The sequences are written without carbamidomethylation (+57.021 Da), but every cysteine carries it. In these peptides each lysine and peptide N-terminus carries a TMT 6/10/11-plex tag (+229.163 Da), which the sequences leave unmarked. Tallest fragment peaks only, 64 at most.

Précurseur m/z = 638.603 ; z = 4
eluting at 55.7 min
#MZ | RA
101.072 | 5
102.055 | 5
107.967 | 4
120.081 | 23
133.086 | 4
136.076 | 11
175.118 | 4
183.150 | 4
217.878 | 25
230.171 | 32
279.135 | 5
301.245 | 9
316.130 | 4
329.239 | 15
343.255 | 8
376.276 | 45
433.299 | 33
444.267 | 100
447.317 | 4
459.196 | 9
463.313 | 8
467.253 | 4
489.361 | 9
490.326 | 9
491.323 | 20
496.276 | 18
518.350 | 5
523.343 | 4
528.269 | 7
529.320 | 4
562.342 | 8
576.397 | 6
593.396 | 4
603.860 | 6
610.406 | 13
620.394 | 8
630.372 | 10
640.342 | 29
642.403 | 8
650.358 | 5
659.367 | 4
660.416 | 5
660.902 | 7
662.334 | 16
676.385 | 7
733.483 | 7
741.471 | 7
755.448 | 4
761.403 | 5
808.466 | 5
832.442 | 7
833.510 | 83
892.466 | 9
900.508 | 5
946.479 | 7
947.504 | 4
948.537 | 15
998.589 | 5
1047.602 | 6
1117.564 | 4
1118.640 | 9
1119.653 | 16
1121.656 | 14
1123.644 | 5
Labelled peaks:
376.276 y1
433.299 y2
562.342 y3
676.385 y4
892.466 y6
662.334 b4
761.403 b5
832.442 b6
946.479 b7
659.367 y4-NH3
102.055 E immonium
120.081 F immonium
136.076 Y immonium
230.171 cleaved tag
Ranked matches:
* GPYDVANLGLLFGLSENEGK, fairly confident
Chemical formula: C110[13C]8H185N25[15N]2O35 | Calculated monoisotopic mass: 2550.3735 Da | Intensity explained: 27% | From protein: Ribonuclease P/MRP subunit p30 (Rpp30, A0A8I6AG83) | Taxon: Rattus norvegicus | Residues the ladder does not order: G1-D4, L8-L14, S15-E16

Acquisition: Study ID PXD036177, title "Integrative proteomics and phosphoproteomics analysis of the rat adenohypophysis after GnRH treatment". Sample: Rattus norvegicus. Sample conditions: material: adenohypophysis; multiplexed conditions: negative control and GnRH (gonadorelin) treated. Protease for the digest: trypsin. The instrument was Q Exactive HF, and the fragmentation method was HCD.